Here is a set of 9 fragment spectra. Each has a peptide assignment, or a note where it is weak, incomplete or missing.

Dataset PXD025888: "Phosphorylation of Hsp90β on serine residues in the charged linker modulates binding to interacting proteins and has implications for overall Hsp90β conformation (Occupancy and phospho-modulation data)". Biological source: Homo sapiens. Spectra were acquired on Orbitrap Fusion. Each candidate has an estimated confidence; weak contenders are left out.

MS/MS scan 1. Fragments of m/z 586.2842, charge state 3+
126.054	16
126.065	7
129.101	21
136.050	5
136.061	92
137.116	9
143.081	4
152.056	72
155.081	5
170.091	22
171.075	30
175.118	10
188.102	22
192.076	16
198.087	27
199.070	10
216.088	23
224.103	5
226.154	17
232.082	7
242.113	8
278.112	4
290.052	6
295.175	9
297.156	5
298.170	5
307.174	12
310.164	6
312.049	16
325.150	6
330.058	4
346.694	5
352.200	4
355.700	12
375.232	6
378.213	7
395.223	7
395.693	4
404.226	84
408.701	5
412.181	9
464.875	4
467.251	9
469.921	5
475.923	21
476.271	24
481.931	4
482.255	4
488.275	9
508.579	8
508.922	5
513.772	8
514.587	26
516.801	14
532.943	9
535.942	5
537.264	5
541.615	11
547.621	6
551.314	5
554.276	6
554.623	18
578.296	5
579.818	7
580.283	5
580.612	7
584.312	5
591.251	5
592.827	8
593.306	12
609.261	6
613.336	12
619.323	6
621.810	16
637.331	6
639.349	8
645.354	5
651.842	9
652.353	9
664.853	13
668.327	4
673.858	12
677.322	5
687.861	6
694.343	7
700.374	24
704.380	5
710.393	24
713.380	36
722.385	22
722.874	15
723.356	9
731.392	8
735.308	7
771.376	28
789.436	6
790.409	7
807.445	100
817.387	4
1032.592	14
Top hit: QSPGSTS[+79.9663]PKPPHTLSR [0.95]
Matched intensity: 38%
Fragment annotation:
  175.118 y1
  188.102 a2
  198.087 b2-H2O
  199.070 b2-NH3
  224.103 internal SPG-H2O
  242.113 internal SPG
  298.170 y5-H2O²⁺
  307.174 y5²⁺
  346.694 y6-H2O²⁺
  352.200 internal HTL
  355.700 y6²⁺
  375.232 y3
  395.223 y7-H2O²⁺
  404.226 y7²⁺
  514.587 y14³⁺
  516.801 y9²⁺
  551.314 y10-H3PO4²⁺
  580.283 p-H2O³⁺
  580.612 p-NH3³⁺
  613.336 y5
  645.354 y12-H3PO4²⁺
  673.858 y13-H3PO4²⁺
  694.343 y12²⁺
  710.393 y6
  722.385 y14-H3PO4²⁺
  771.376 y14²⁺
  789.436 y7-H2O
  807.445 y7
  1032.592 y9

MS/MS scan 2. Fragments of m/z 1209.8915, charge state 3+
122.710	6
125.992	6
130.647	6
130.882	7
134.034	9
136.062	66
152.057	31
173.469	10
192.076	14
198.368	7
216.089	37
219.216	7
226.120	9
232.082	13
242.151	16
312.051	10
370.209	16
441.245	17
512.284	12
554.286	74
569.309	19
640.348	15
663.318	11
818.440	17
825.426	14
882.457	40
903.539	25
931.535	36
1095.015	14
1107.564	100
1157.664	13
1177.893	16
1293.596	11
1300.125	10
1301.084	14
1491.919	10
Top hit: no reliable match

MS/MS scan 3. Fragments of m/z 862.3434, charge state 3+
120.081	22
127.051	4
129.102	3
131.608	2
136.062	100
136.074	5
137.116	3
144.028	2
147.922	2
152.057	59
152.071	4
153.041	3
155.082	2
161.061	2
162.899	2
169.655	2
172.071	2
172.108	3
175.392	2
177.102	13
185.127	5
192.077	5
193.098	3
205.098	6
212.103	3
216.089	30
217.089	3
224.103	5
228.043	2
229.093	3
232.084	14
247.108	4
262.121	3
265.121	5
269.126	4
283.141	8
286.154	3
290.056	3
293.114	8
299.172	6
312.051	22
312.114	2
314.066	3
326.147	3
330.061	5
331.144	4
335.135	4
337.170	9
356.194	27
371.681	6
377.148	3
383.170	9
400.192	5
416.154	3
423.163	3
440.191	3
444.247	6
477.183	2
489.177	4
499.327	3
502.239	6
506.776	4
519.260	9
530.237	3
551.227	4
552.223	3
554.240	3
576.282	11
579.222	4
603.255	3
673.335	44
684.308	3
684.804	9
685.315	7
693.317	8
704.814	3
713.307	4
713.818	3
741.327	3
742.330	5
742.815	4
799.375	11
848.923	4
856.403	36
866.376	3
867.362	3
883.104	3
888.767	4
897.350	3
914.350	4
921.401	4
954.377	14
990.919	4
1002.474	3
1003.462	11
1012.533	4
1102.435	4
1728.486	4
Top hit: GFGDGYNGYGGGPGGGNFGGS[+79.9663]PGYGGGR[+10.0083] [0.99]
Matched intensity: 40%
Fragment annotation:
  120.081 immonium F
  136.074 immonium Y
  172.071 internal GGG
  177.102 a2
  185.127 y1
  205.098 b2
  212.103 internal GGP
  229.093 internal GGN
  262.121 b3
  269.126 internal GGGP
  299.172 y3
  335.135 internal GYN
  337.170 y7²⁺
  356.194 y4
  371.681 y8-H3PO4²⁺
  377.148 b4
  383.170 internal PGGGN
  400.192 y9-H3PO4²⁺
  416.154 b5-H2O
  519.260 y5
  530.237 internal PGGGNF
  551.227 y11²⁺
  576.282 y6
  579.222 b6-H2O
  673.335 y7
  693.317 y16-H3PO4²⁺
  799.375 y9-H3PO4
  856.403 y10-H3PO4
  897.350 y9
  954.377 y10
  1003.462 y11-H3PO4
  1102.435 b12

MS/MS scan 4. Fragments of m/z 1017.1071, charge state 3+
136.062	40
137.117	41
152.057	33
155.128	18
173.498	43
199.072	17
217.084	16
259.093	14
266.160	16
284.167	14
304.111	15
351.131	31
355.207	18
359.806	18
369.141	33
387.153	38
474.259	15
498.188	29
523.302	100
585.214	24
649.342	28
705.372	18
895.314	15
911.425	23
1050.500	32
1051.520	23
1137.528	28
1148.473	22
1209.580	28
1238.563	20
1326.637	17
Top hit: unidentified

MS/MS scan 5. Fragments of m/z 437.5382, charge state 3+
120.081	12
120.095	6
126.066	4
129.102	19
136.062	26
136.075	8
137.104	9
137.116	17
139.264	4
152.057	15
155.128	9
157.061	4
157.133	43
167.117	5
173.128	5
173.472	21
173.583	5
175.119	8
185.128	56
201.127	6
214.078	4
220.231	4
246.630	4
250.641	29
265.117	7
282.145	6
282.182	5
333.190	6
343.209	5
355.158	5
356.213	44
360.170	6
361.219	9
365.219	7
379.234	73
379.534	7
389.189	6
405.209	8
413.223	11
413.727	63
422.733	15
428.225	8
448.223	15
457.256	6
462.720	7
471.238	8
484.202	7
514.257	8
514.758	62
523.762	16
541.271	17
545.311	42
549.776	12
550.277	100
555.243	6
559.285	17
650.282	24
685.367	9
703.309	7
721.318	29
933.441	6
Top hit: LASDDR[+10.0083]PS[+79.9663]PPR[+10.0083] [0.99]
Matched intensity: 54%
Fragment annotation:
  157.133 a2
  167.117 b2-H2O
  185.128 b2
  265.117 y4-NH3²⁺
  282.145 internal DR[+10.0083]
  282.182 y2
  356.213 y6-H3PO4²⁺
  361.219 y3-H2O
  379.234 y3
  405.209 y6²⁺
  413.727 y7-H3PO4²⁺
  462.720 y7²⁺
  471.238 y8-H3PO4²⁺
  484.202 b5-H2O
  514.758 b10-H3PO4²⁺
  545.311 y5-H3PO4
  550.277 y10-H3PO4²⁺
  555.243 b10-NH3²⁺

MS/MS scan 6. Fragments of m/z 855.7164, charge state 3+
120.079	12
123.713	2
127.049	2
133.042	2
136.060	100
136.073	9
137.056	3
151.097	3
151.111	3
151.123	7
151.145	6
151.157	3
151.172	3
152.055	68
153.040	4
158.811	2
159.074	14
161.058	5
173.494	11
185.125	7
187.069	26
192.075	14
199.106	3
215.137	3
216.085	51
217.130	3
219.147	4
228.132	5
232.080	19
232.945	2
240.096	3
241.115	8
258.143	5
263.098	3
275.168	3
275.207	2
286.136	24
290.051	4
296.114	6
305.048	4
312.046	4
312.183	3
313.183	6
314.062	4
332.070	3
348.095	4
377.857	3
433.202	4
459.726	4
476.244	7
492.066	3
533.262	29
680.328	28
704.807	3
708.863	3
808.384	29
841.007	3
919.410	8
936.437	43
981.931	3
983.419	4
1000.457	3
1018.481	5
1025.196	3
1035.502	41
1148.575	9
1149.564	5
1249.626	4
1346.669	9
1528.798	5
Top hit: DAVFDGSSC[+57.0215]IS[+79.9663]PTIVQQFGYQR[+10.0083] [0.90] / DAVFDGS[+79.9663]SC[+57.0215]ISPTIVQQFGYQR[+10.0083] [0.05]
These differ only in where the modification sits.
Matched intensity: 47%
Fragment annotation, taking the likeliest candidate:
  120.079 immonium F
  133.042 immonium C(cam)
  136.073 immonium Y
  159.074 a2
  185.125 y1
  187.069 b2
  199.106 internal PT
  215.137 internal TI
  228.132 internal VQ
  258.143 a3
  263.098 internal FD
  286.136 b3
  312.183 internal PTI
  313.183 y2
  433.202 b4
  476.244 y3
  533.262 y4
  680.328 y5
  808.384 y6
  919.410 y7-NH3
  936.437 y7
  1000.457 y17-H2O²⁺
  1018.481 y8-NH3
  1035.502 y8
  1148.575 y9
  1149.564 y9 isotope
  1249.626 y10
  1346.669 y11
  1528.798 y13-H3PO4

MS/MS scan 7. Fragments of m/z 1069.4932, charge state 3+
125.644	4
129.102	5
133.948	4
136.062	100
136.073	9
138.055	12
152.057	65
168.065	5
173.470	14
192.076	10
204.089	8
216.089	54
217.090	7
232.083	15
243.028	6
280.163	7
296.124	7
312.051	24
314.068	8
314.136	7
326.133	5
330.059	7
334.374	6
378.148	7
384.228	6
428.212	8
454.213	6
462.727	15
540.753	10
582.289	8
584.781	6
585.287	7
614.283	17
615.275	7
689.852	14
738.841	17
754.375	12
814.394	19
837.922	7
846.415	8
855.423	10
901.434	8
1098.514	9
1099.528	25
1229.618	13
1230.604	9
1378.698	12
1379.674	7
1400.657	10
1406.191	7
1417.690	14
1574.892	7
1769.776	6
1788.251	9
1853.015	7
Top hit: unassigned

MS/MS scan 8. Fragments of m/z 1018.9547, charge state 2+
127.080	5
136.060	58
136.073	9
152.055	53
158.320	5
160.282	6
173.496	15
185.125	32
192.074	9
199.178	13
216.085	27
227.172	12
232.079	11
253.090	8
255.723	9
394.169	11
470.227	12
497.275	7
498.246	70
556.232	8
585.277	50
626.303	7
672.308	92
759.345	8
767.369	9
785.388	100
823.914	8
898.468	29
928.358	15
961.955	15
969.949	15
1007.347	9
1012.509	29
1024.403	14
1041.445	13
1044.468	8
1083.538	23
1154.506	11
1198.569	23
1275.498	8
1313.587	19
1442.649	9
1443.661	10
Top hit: LLS[+79.9663]SNEDDANILSSPTDR[+10.0083] [0.75] / LLSS[+79.9663]NEDDANILSSPTDR[+10.0083] [0.25]
These differ only in where the modification sits.
Fragment annotation, taking the likeliest candidate:
  185.125 y1
  199.178 a2
  227.172 b2
  394.169 b3
  497.275 b5-H3PO4
  498.246 y4
  585.277 y5
  626.303 b6-H3PO4
  672.308 y6
  767.369 y7-H2O
  785.388 y7
  898.468 y8
  969.949 p-H3PO4²⁺
  1007.347 b9-H2O
  1012.509 y9
  1041.445 b10-H3PO4
  1083.538 y10
  1154.506 b11-H3PO4
  1198.569 y11
  1313.587 y12
  1442.649 y13
  1443.661 y13 isotope

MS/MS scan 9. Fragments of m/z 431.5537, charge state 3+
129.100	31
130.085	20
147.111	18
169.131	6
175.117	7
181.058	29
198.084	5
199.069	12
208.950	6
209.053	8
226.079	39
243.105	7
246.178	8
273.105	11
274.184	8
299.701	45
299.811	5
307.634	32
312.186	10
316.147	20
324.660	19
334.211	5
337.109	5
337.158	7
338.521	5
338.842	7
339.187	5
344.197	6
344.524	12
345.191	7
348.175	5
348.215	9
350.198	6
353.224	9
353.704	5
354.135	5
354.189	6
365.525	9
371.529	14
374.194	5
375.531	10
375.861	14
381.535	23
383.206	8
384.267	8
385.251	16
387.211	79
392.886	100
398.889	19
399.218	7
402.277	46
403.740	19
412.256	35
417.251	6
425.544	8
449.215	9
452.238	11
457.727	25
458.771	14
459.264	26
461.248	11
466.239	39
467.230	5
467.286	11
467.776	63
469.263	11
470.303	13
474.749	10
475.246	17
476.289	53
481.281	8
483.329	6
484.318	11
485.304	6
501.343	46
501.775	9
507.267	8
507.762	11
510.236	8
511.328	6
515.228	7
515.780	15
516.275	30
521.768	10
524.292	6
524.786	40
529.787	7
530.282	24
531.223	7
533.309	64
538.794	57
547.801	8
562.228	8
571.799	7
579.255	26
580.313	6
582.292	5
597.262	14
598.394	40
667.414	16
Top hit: ENQRS[+79.9663]PVRVK [0.99]
Matched intensity: 38%
Fragment annotation:
  129.100 y1-H2O
  130.085 y1-NH3
  147.111 y1
  226.079 b2-H2O
  246.178 y2
  299.701 y5²⁺
  334.211 y6-H3PO4²⁺
  353.224 internal PVR
  354.135 b3-H2O
  374.194 y6-H2O²⁺
  384.267 y3-H2O
  385.251 y3-NH3
  398.889 p-H3PO4³⁺
  399.218 p-H3PO4³⁺ isotope
  402.277 y3
  412.256 y7-H3PO4²⁺
  425.544 p-H2O³⁺
  461.248 y7²⁺
  475.246 b8-H3PO4²⁺
  476.289 y8-H3PO4²⁺
  483.329 y4-H2O
  484.318 y4-NH3
  501.343 y4
  510.236 b4-H2O
  515.228 b8-H2O²⁺
  516.275 y8-H2O²⁺
  533.309 y9-H3PO4²⁺
  582.292 y9²⁺
  597.262 b5-H3PO4
  598.394 y5
  667.414 y6-H3PO4